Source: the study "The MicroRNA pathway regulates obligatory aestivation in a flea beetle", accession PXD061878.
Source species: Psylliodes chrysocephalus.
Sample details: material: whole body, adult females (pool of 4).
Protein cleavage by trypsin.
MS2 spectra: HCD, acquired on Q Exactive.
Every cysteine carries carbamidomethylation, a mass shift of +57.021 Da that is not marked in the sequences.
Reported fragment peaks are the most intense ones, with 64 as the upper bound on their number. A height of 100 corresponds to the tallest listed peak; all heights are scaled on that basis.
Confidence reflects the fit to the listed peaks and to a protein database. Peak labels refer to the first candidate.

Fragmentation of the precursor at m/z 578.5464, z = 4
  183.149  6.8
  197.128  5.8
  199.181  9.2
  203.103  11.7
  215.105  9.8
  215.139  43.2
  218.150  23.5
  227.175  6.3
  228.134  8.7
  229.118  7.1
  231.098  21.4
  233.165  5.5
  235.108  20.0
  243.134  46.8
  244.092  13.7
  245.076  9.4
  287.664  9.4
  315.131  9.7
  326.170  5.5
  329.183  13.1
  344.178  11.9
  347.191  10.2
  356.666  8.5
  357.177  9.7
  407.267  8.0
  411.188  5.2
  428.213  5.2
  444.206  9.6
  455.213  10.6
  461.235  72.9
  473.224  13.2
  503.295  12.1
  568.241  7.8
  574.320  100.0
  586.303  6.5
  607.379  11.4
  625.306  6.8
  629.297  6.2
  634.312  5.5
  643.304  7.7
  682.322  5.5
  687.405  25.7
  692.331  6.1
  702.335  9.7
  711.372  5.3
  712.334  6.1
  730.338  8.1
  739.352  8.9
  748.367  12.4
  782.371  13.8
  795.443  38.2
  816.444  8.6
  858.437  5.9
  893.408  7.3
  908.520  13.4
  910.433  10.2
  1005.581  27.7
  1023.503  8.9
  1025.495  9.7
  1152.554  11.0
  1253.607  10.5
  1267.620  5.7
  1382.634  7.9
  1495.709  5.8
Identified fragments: int(LL-CO) = 199.181 | int(ET-CO) = 203.103 | a2 = 215.139 | y2 = 218.150 | int(LL) = 227.175 | int(LN) = 228.134 | int(DL) = 229.118 | int(ET) = 231.098 | b2 = 243.134 | int(NE) = 244.092 | int(DE) = 245.076 | y5(2+) = 287.664 | int(NEA) = 315.131 | b3-H2O = 326.170 | y3-H2O = 329.183 | b3 = 344.178 | y3 = 347.191 | int(LNE) = 357.177 | int(LNEA) = 428.213 | y4-NH3 = 444.206 | b4-H2O = 455.213 | y4 = 461.235 | b4 = 473.224 | y5 = 574.320 | b5 = 586.303 | b11-H2O(2+) = 625.306 | b11(2+) = 634.312 | y6 = 687.405 | b13(2+) = 748.367 | y7 = 816.444 | b11 = 1267.620
Possible peptides:
- LETELQTLHSDLDELLNEAK, probability 99%
Molecular formula: C99H163N25O38 | Theoretical neutral mass: 2310.1591 Da | Mass error: -1.1 ppm | Explained intensity: 62% | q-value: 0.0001 | Precursor neutral mass: 2310.156 Da